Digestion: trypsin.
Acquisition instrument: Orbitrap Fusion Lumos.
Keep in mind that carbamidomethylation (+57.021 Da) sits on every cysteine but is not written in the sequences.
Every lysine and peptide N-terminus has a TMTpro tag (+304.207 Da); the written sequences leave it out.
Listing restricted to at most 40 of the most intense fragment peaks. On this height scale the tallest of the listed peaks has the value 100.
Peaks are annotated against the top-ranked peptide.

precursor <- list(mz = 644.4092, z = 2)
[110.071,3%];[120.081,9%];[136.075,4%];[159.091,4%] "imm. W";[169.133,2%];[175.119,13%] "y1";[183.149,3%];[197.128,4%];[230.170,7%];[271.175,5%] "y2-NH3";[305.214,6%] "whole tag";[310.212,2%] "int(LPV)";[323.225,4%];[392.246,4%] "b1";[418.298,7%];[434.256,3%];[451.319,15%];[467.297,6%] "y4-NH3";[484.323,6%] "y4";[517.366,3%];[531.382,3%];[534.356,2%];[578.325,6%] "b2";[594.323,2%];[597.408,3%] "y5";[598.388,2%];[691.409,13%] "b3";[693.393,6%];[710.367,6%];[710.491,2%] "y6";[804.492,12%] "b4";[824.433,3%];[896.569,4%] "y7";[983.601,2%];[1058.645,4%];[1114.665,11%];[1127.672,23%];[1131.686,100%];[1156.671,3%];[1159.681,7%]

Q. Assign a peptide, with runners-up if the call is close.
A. SWLLPVIR
Conf.: near certain
Also possible: n/a

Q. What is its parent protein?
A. RRP12-like protein (Rrp12, Q6P5B0), residues 568 to 575.

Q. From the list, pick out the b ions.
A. b1, b2, b3 and b4.

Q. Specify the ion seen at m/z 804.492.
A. At m/z 804.492 the ion is b4, which denotes the first 4 residues (SWLL), charge 1+.